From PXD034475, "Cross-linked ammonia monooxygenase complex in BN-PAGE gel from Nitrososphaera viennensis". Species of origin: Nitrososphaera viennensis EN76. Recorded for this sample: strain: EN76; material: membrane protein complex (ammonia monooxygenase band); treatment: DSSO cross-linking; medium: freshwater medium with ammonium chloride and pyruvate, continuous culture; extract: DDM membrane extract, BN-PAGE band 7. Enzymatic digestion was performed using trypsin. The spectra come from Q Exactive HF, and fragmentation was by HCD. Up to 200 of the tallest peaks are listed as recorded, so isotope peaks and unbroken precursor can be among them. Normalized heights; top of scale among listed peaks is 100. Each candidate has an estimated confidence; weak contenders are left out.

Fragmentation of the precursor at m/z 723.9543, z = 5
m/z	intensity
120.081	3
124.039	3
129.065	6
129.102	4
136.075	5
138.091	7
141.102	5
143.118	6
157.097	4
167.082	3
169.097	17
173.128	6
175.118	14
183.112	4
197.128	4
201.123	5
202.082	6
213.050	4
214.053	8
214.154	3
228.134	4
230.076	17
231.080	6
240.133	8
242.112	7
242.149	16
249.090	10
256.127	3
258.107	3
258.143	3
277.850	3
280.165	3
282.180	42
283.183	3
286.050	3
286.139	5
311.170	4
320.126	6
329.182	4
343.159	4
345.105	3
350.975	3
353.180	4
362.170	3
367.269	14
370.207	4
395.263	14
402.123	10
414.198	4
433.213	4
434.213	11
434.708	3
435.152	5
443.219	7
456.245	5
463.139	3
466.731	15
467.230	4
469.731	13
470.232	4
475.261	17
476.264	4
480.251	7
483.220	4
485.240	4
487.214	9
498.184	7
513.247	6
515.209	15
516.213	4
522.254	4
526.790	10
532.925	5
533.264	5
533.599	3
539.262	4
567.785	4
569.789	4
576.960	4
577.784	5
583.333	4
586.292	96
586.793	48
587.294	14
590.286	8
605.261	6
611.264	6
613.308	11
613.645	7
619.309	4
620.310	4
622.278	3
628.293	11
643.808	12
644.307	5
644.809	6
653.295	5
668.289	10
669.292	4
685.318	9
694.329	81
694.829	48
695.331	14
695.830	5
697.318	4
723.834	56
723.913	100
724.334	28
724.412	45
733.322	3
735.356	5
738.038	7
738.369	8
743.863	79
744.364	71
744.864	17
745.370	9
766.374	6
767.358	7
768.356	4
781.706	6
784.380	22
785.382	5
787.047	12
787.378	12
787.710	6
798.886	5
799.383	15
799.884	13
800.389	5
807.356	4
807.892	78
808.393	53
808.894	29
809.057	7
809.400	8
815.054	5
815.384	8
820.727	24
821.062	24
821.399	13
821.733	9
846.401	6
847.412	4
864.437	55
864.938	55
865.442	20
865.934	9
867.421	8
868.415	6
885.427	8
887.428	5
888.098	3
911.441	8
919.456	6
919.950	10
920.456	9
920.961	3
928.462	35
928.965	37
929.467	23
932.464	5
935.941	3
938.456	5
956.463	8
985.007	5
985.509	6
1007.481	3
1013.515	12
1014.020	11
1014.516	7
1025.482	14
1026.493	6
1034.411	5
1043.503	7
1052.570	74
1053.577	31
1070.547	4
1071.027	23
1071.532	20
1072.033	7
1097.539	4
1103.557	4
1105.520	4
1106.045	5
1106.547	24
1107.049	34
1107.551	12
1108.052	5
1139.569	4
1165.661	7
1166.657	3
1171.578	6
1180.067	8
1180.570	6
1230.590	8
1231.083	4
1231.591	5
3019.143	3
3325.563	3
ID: NDDGLLGVTASITM[+15.9949]AN[+0.9840]GIQLQVTDPDRNVDTAQR - 99%
Calculated monoisotopic mass: 3614.7482 Da
Mass error: -3.6 ppm
Intensity explained: 68%
Species: Nitrososphaera viennensis
Precursor neutral mass: 3614.735 Da
Stretches of unproven order: N1-D2, P25-D26, R27-V29, T31-Q33
Fragment assignments: 129.102 (internal-GV-28), 157.097 (internal-GV), 173.128 (internal-VT-28), 175.118 (y(1)), 183.112 (internal-VT-18), 201.123 (internal-VT), 202.082 (a(2)), 213.050 (b(2)-17), 214.154 (internal-IQ-28), 228.134 (internal-QV), 230.076 (b(2)), 231.080 (internal-TM[+15.9949]-18), 240.133 (internal-GVT-18), 242.149 (internal-IQ), 249.090 (internal-TM[+15.9949]), 258.143 (internal-GVT), 286.139 (internal-DGL), 311.170 (internal-QVT-18), 320.126 (internal-TM[+15.9949]A), 329.182 (internal-QVT), 345.105 (b(3)), 370.207 (internal-QLQ), 402.123 (b(4)), 414.198 (internal-N[+0.9840]GIQ), 433.213 (internal-ITM[+15.9949]A), 435.152 (internal-TM[+15.9949]AN[+0.9840]), 475.261 (y(4)), 476.264 (y(4) isotope), 480.251 (y(8)^2), 487.214 (a(5)), 498.184 (b(5)-17), 515.209 (b(5)), 516.213 (b(5) isotope), 577.784 (y(10)-17^2), 586.292 (y(10)^2), 586.793 (y(10)^2 isotope), 587.294 (y(10)^2 2nd isotope), 590.286 (y(5)), 611.264 (b(6)-17), 619.309 (y(16)^3), 628.293 (b(6)), 643.808 (y(11)^2), 644.307 (y(11)^2 isotope), 644.809 (y(11)^2 2nd isotope), 668.289 (b(7)-17), 669.292 (b(7)-17 isotope), 685.318 (b(7)), 694.329 (y(12)^2), 694.829 (y(12)^2 isotope), 695.331 (y(12)^2 2nd isotope), 695.830 (y(12)^2 3rd isotope), 735.356 (y(13)-17^2), 738.038 (y(20)^3), 738.369 (y(20)^3 isotope), 743.863 (y(13)^2), 744.364 (y(13)^2 isotope), 744.864 (y(13)^2 2nd isotope), 745.370 (y(13)^2 3rd isotope), 766.374 (b(8)-18), 767.358 (b(8)-17), 768.356 (b(8)-17 isotope), 784.380 (b(8)), 785.382 (b(8) isotope), 787.047 (y(21)^3), 787.378 (y(21)^3 isotope), 787.710 (y(21)^3 2nd isotope), 798.886 (y(14)-18^2), 799.383 (y(14)-17^2), 799.884 (y(14)-17^2 isotope), 800.389 (y(14)-17^2 2nd isotope), 807.892 (y(14)^2), 808.393 (y(14)^2 isotope), 808.894 (y(14)^2 2nd isotope), 809.400 (y(14)^2 3rd isotope), 820.727 (y(22)^3), 821.062 (y(22)^3 isotope), 821.399 (y(22)^3 2nd isotope), 821.733 (y(22)^3 3rd isotope), 864.437 (y(15)^2), 864.938 (y(15)^2 isotope), 865.442 (y(15)^2 2nd isotope), 867.421 (b(9)-18), 885.427 (b(9)), 887.428 (y(24)^3), 919.456 (y(16)-18^2), 919.950 (y(16)-17^2), 920.456 (y(16)-17^2 isotope), 920.961 (y(16)-17^2 2nd isotope), 928.462 (y(16)^2), 928.965 (y(16)^2 isotope), 929.467 (y(16)^2 2nd isotope), 938.456 (b(10)-18), 956.463 (b(10)), 985.007 (y(17)^2), 985.509 (y(17)^2 isotope), 1013.515 (y(18)^2), 1014.020 (y(18)^2 isotope), 1014.516 (y(18)^2 2nd isotope), 1025.482 (b(11)-18), 1026.493 (b(11)-18 isotope), 1043.503 (b(11)), 1071.027 (y(19)^2), 1071.532 (y(19)^2 isotope), 1072.033 (y(19)^2 2nd isotope), 1097.539 (y(20)-18^2), 1106.547 (y(20)^2), 1107.049 (y(20)^2 isotope), 1107.551 (y(20)^2 2nd isotope), 1108.052 (y(20)^2 3rd isotope), 1171.578 (y(10)), 1180.067 (y(21)^2), 1180.570 (y(21)^2 isotope), 1230.590 (y(22)^2), 1231.083 (y(22)^2 isotope), 1231.591 (y(22)^2 2nd isotope)